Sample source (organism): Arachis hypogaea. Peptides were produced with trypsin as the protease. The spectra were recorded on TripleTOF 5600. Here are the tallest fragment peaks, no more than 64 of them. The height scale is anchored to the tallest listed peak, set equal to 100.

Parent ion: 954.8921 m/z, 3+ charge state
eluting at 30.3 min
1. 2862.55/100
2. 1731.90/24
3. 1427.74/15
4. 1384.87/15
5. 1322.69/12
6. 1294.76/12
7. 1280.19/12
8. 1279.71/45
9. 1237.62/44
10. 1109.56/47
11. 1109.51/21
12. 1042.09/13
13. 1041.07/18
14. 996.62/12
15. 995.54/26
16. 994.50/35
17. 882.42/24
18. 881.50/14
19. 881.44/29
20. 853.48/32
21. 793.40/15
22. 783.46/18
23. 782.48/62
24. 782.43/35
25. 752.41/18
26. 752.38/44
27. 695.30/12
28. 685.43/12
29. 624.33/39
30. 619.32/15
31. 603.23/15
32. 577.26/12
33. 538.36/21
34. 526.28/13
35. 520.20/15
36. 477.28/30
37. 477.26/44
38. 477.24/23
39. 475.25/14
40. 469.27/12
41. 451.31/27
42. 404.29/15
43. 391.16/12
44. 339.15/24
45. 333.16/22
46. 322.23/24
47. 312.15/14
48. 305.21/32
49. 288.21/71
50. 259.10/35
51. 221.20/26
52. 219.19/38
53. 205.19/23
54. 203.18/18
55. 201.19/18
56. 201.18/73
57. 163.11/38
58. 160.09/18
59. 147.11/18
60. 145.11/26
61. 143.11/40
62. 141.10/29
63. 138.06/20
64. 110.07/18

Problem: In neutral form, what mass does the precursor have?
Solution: Multiplying (m/z − 1.00728) by 3 gives a neutral mass of 2861.654 Da.

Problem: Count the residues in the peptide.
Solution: Residue count: 17.

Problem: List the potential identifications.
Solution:
1) (+304.21)-GDFQELDQIQAVK(+304.21)PFSK(+304.21) | 99%

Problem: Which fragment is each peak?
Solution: 305.21 tag ion, 451.31 y1, 477.26 b2, 520.20 internal-DFQE, 538.36 y2, 624.33 b3, 752.38 b4, 782.48 y4, 881.44 b5, 994.50 b6, 1041.07 b13^2, 1109.56 b7, 1237.62 b8, 1384.87 y7

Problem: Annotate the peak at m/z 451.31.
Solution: The peak at m/z 451.31 is y1: the last residue (K), charge 1+.

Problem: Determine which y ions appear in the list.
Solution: y1, y2, y4 and y7.

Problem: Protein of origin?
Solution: 2-hydroxyacyl-CoA lyase (Ahy_B05g074426, A0A444YYV3), residues 111 to 127 (other genes whose proteins hold it: 1).